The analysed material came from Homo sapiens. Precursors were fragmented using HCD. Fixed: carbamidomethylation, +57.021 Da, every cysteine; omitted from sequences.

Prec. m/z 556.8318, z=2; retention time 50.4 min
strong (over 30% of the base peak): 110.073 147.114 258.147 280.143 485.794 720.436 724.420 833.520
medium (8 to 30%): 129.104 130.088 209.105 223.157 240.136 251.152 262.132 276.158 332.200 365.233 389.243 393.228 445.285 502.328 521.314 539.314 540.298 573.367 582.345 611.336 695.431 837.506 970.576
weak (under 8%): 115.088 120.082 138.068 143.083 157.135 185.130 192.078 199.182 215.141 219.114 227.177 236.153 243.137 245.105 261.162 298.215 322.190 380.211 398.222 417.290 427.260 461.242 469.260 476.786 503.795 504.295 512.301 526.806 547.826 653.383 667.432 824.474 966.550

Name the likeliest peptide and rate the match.
AAHLFALLEK, 99%

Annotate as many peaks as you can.
147.114 -> y(1) +K, 276.158 -> y(2) +E, 389.243 -> y(3) +L, 502.328 -> y(4) +L, 573.367 -> y(5) +A, 720.436 -> y(6) +F, 833.520 -> y(7) +L, 970.576 -> y(8) +H, 485.794 -> y(8)++, 521.314 -> y(9)++ +A, 143.083 -> b(2) +AA, 280.143 -> b(3) +H, 393.228 -> b(4) +L, 540.298 -> b(5) +F, 611.336 -> b(6) +A, 724.420 -> b(7) +L, 837.506 -> b(8) +L, 966.550 -> b(9) +E, 129.104 -> y(1)-H2O, 130.088 -> y(1)-NH3, 258.147 -> y(2)-H2O, 476.786 -> y(8)-H2O++, 262.132 -> b(3)-H2O, 115.088 -> a(2), 365.233 -> a(4), 512.301 -> a(5), 547.826 -> p-H2O++, 157.135 -> internal AL-CO, 185.130 -> internal AL, 199.182 -> internal LL-CO, 209.105 -> internal AH, 215.141 -> internal LE-CO, 219.114 -> internal FA, 223.157 -> internal HL-CO, 227.177 -> internal LL, 243.137 -> internal LE, 251.152 -> internal HL, 261.162 -> internal LF, 298.215 -> internal ALL, 322.190 -> internal AHL, 332.200 -> internal LFA, 398.222 -> internal HLF, 427.260 -> internal ALLE, 445.285 -> internal LFAL, 469.260 -> internal AHLF, 110.073 -> H immonium, 120.082 -> F immonium

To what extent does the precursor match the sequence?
+9.0 ppm, based on a calculated m/z of 556.8268.